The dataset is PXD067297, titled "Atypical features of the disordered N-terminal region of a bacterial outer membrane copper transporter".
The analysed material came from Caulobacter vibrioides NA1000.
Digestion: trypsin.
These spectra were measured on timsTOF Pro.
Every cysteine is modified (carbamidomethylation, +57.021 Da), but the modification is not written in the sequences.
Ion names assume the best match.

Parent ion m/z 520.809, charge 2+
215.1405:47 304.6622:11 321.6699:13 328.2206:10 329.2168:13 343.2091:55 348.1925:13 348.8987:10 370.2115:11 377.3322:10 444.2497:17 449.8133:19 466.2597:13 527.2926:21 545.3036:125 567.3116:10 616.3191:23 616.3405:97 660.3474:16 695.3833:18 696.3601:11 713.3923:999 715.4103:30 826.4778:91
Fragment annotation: 215.1405 b2; 328.2206 b3; 348.1925 y7-H2O²⁺; 695.3833 y7-H2O; 696.3601 y7-NH3; 713.3923 y7; 826.4778 y8
Peptide call: TILAHALSSK
Confidence in the match: low